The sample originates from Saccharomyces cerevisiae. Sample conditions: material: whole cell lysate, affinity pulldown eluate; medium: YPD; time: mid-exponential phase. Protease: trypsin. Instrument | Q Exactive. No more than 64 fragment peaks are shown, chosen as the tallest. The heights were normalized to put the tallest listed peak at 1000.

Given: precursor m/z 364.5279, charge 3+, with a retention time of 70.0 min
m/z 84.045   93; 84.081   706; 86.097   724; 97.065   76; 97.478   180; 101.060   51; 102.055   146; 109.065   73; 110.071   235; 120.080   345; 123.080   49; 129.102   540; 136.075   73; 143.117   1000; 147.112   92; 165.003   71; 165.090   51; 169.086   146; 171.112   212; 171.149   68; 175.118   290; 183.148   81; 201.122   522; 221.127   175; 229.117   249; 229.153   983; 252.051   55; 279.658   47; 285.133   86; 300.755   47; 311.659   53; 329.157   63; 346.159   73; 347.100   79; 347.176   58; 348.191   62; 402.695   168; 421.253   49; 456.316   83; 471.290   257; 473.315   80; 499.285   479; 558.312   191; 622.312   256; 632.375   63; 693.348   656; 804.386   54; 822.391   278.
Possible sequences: {"AVVEAC[Methylthio]GLKR": 0.99}
PTMs: methylthio (MMTS) blocking on C6; Chemical formula: C45H82N14O13S2; Matched intensity: 46%; Bond coverage: 6 of 9; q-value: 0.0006; From protein: ATP-dependent bile acid permease (YBT1, P32386); Taxon: Saccharomyces cerevisiae
Peak identities: 175.118 (y1) | 473.315 (y4) | 622.312 (y5) | 311.659 (y5(2+)) | 693.348 (y6) | 347.176 (y6(2+)) | 822.391 (y7) | 171.112 (b2) | 804.386 (y7-18) | 402.695 (y7-18(2+)) | 143.117 (a2) | 84.045 (immonium E-18) | 84.081 (immonium K-17) | 86.097 (immonium L/I) | 102.055 (immonium E)